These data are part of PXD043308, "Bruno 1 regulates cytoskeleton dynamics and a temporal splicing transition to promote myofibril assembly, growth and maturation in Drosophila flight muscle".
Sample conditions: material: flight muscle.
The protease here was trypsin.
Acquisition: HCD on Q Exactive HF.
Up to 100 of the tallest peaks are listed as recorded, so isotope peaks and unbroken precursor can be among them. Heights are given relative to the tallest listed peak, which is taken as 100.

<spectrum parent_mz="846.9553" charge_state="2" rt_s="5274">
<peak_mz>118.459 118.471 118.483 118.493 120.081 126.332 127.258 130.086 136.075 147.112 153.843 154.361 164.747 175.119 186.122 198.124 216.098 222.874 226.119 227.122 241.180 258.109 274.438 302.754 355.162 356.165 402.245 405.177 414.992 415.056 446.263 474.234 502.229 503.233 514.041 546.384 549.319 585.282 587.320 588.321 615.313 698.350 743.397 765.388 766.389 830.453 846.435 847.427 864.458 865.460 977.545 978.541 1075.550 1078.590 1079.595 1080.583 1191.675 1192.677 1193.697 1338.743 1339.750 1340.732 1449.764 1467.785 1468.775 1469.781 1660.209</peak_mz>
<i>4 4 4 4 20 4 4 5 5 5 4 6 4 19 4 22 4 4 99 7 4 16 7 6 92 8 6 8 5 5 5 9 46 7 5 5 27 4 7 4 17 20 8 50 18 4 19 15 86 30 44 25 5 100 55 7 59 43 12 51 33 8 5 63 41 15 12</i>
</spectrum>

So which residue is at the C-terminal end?
Residue: arginine (R).

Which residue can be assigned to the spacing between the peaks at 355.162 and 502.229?
A residue mass of 147.068, that of phenylalanine (F), matches the observed gap of 147.067.

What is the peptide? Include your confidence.
PQEFLTIVSEFLNR
Probability correct: 99%
Alternatives: none

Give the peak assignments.
m/z 120.081: imm(F)
m/z 175.119: y1
m/z 198.124: a2
m/z 226.119: b2
m/z 227.122: b2 isotope
m/z 258.109: int QE
m/z 355.162: b3
m/z 356.165: b3 isotope
m/z 402.245: y3
m/z 405.177: int QEF
m/z 474.234: a4
m/z 502.229: b4
m/z 503.233: b4 isotope
m/z 549.319: y4
m/z 587.320: a5
m/z 588.321: a5 isotope
m/z 615.313: b5
m/z 698.350: b6-H2O
m/z 765.388: y6
m/z 766.389: y6 isotope
m/z 864.458: y7
m/z 865.460: y7 isotope
m/z 977.545: y8
m/z 978.541: y8 isotope
m/z 1078.590: y9
m/z 1079.595: y9 isotope
m/z 1191.675: y10
m/z 1192.677: y10 isotope
m/z 1338.743: y11
m/z 1339.750: y11 isotope
m/z 1449.764: y12-H2O
m/z 1467.785: y12

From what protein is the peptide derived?
sn-1-specific diacylglycerol lipase ABHD11 (CG2059-RA, C1C597), residues 295 to 308; the same sequence is also encoded elsewhere (other genes: 2).

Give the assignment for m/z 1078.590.
You are looking at y9 at m/z 1078.590, which corresponds to the last 9 residues (TIVSEFLNR), charge 1+.